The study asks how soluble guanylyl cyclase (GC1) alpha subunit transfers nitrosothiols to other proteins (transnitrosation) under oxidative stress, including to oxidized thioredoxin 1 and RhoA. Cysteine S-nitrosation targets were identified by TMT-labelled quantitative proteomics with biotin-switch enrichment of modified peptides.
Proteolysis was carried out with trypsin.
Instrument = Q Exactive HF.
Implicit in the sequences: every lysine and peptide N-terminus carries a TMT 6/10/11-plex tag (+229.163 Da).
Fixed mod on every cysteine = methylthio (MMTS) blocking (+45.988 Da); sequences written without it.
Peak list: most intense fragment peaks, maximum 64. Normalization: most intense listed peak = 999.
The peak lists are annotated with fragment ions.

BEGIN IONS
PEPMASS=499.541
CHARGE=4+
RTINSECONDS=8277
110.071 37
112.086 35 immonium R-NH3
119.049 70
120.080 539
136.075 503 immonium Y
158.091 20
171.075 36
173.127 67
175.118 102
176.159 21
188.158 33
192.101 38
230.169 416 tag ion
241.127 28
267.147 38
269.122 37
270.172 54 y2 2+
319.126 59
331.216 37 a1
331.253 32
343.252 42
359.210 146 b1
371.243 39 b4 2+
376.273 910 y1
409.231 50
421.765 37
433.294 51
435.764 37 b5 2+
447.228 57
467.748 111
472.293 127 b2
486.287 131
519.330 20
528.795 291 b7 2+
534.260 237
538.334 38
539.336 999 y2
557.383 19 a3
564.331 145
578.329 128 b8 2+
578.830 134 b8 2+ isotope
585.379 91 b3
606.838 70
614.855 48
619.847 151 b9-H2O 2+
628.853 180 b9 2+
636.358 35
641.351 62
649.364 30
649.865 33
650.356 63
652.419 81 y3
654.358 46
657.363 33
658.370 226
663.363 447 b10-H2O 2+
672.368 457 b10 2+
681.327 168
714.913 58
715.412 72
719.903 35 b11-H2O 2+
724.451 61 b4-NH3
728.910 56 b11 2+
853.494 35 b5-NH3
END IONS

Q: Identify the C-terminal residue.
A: Lysine (K).

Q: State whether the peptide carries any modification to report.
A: None to report.

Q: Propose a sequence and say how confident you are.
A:
* ELIREEGVTSLYK [very strong]

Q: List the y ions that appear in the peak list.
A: y1, y2 and y3.

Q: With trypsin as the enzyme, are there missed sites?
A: 1 in total, after R4.

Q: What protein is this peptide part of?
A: Mitochondrial carnitine/acylcarnitine carrier protein (Slc25a20, Q9Z2Z6, Mus musculus), residues 255 to 267 (not unique: other genes encoding it, 1).